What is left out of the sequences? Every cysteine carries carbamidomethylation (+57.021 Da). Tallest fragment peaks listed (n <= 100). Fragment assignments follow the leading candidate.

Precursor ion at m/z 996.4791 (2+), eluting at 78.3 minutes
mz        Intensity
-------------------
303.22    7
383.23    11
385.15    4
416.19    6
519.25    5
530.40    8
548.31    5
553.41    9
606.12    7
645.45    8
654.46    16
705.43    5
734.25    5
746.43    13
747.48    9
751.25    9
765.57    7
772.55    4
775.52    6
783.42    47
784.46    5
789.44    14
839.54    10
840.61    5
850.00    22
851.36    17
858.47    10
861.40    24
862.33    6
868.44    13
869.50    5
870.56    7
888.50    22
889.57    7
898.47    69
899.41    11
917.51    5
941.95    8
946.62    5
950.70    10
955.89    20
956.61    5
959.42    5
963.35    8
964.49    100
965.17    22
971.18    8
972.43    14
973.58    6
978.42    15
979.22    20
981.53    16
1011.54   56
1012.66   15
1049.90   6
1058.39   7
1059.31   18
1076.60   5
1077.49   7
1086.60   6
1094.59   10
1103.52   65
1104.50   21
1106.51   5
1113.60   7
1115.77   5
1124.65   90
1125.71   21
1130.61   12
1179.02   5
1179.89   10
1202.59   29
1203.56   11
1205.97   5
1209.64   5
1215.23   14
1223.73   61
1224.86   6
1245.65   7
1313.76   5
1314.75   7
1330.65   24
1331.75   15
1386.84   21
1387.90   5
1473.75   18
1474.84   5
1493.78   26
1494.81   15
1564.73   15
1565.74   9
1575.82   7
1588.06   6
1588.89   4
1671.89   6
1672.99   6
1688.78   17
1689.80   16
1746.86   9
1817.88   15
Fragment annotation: 383.23 -> y3; 553.41 -> y5; 654.46 -> y6; 783.42 -> y7; 898.47 -> y8; 1011.54 -> y9; 1124.65 -> y10; 1223.73 -> y11; 1386.84 -> y12; 1473.75 -> y13; 858.47 -> y15^2; 519.25 -> b4; 606.12 -> b5; 868.44 -> b7; 981.53 -> b8; 1094.59 -> b9; 1209.64 -> b10; 1746.86 -> b15; 1817.88 -> b16; 751.25 -> b6-H2O; 851.36 -> b7-NH3; 964.49 -> b8-NH3; 1076.60 -> b9-H2O; 1077.49 -> b9-NH3; 784.46 -> y7 isotope; 869.50 -> b7 isotope; 899.41 -> y8 isotope; 1012.66 -> y9 isotope; 1125.71 -> y10 isotope; 1224.86 -> y11 isotope; 1387.90 -> y12 isotope; 1474.84 -> y13 isotope
Best hit: M[Oxidation]EQNSYVIIDETGIHAR (very strong)
PTMs: oxidation on M1 | Precursor mass error: +0.9 ppm | Explained intensity: 48% | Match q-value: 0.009 | Measured neutral mass: 1990.944 Da

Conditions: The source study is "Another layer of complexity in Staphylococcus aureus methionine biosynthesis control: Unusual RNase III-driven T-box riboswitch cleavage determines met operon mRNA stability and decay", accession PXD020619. The sample was obtained from Staphylococcus aureus subsp. aureus str. Newman. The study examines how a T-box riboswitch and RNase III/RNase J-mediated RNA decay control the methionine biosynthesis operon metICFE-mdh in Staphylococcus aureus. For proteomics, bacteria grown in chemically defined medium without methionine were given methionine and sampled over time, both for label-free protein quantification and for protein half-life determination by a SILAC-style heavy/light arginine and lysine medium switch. Digest: trypsin. Fragmented by CID. Expect fragment mass errors of up to 0.5 m/z.